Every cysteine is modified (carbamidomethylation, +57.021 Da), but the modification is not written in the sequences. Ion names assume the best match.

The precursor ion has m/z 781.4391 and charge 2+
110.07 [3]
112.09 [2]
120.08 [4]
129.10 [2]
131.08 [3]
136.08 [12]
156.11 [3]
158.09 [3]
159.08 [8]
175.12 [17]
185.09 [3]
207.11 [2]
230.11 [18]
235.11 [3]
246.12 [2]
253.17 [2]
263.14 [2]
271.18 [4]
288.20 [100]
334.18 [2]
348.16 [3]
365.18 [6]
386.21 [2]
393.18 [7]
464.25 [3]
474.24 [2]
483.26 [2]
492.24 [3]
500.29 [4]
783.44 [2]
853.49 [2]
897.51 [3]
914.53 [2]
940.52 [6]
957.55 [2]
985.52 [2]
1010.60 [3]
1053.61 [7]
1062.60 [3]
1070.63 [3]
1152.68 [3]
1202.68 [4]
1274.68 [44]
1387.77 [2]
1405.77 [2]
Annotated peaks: y1 +R (175.12), y2 +L (288.20), y4 +PD (500.29), y8 (957.55), y9 +L (1070.63), b2 +SA (159.08), b3 +A (230.11), b4 +Y (393.18), b5 +V (492.24), b10 (1062.60), b12 +PD (1274.68), b13 +L (1387.77), y1-NH3 (158.09), y2-NH3 (271.18), y4-NH3 (483.26), y7-NH3 (853.49), y8-NH3 (940.52), y9-NH3 (1053.61), y10-NH3 (1152.68), b5-H2O (474.24), a2 (131.08), a4 (365.18), a5 (464.25), AY-CO internal (207.11), AY internal (235.11), YV internal (263.14), AYV internal (334.18), immonium R-NH3 (112.09), immonium Y (136.08)
Best candidate: SAAYVLSTLRPDLR (0.99)
Mods: none
Elemental formula: C69H116N20O21
Theoretical neutral mass: 1560.8624 Da
Precursor error: +0.8 ppm
Matched intensity: 87%
Bonds covered: 8 of 13
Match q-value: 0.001
From protein: Thiamine thiazole synthase (NCU06110, Q1K6I4)
Observed mass: 1560.864 Da
Termini: one end was not made by the enzyme
Order not shown by the fragments: S1-A2, S7-R10, P11-D12

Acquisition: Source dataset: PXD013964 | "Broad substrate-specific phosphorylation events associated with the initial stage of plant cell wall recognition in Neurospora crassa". Organism of origin: Neurospora crassa. The digest was prepared with trypsin. The instrument in this experiment was Q Exactive.